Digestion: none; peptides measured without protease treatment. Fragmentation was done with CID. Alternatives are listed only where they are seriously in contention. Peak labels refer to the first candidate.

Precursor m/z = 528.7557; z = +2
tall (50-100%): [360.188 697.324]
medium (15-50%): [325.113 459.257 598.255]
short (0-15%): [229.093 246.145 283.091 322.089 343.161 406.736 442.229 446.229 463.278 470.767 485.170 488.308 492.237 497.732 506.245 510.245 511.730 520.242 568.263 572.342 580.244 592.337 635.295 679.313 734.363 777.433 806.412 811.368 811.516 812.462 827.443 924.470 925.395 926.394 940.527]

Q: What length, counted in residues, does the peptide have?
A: It has 9 residues.

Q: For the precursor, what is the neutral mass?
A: By the relation M = (m/z − 1.00728) × 2, M is 1055.497 Da.

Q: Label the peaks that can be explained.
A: 246.145: y2 +NL, 360.188: y3 +N, 459.257: y4 +V, 572.342: y5 +I, 806.412: y7 +SM(+15.99), 485.170: b4, 598.255: b5 +I, 697.324: b6 +V, 811.368: b7 +N, 343.161: y3-NH3, 442.229: y4-NH3, 580.244: b5-H2O, 679.313: b6-H2O, 520.242: prec-NH3++, 229.093: int(NN)

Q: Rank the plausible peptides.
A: SYSM(+15.99)IVNNL
Conf.: high

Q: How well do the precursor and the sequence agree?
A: m/z calculated: 528.7551. Resulting error: +1.0 ppm.

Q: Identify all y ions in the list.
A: y2, y3, y4, y5 and y7.

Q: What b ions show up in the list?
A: b4, b5, b6 and b7.